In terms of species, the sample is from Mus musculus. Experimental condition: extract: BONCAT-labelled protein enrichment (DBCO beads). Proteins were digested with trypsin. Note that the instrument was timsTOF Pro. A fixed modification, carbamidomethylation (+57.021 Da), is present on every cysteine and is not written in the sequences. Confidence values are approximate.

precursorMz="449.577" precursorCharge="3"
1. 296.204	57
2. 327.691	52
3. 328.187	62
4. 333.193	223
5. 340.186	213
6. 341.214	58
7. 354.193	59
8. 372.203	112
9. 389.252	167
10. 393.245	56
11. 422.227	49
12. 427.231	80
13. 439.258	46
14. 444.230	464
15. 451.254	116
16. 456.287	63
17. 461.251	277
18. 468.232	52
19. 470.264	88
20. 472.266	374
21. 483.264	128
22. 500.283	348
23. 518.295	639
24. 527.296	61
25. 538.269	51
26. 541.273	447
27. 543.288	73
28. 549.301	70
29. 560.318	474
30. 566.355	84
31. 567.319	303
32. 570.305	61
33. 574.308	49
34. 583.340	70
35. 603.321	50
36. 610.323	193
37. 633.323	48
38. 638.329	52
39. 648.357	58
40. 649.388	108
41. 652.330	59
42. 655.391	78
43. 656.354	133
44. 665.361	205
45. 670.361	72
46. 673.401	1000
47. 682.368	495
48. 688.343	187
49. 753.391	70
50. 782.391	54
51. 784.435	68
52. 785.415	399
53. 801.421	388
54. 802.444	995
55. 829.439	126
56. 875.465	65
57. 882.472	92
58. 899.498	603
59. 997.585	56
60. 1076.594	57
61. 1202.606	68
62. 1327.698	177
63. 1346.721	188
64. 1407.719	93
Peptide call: RAPFD[-18.0106]LFENKK, probability 0.40 / none of these, probability 0.60
Neutral mass: 1345.709 Da
Interpreted peaks:
1. 296.204	57 ?
2. 327.691	52 ?
3. 328.187	62 ?
4. 333.193	223 ?
5. 340.186	213 ?
6. 341.214	58 ?
7. 354.193	59 ?
8. 372.203	112 ?
9. 389.252	167 y3
10. 393.245	56 ?
11. 422.227	49 ?
12. 427.231	80 ?
13. 439.258	46 ?
14. 444.230	464 ?
15. 451.254	116 ?
16. 456.287	63 ?
17. 461.251	277 ?
18. 468.232	52 ?
19. 470.264	88 ?
20. 472.266	374 b4
21. 483.264	128 ?
22. 500.283	348 y4-H2O
23. 518.295	639 y4
24. 527.296	61 ?
25. 538.269	51 ?
26. 541.273	447 ?
27. 543.288	73 ?
28. 549.301	70 ?
29. 560.318	474 ?
30. 566.355	84 ?
31. 567.319	303 ?
32. 570.305	61 ?
33. 574.308	49 ?
34. 583.340	70 ?
35. 603.321	50 ?
36. 610.323	193 ?
37. 633.323	48 ?
38. 638.329	52 ?
39. 648.357	58 ?
40. 649.388	108 ?
41. 652.330	59 ?
42. 655.391	78 ?
43. 656.354	133 ?
44. 665.361	205 y5
45. 670.361	72 ?
46. 673.401	1000 ?
47. 682.368	495 b6
48. 688.343	187 ?
49. 753.391	70 ?
50. 782.391	54 ?
51. 784.435	68 ?
52. 785.415	399 ?
53. 801.421	388 ?
54. 802.444	995 ?
55. 829.439	126 b7
56. 875.465	65 y7
57. 882.472	92 ?
58. 899.498	603 ?
59. 997.585	56 ?
60. 1076.594	57 ?
61. 1202.606	68 ?
62. 1327.698	177 ?
63. 1346.721	188 parent
64. 1407.719	93 ?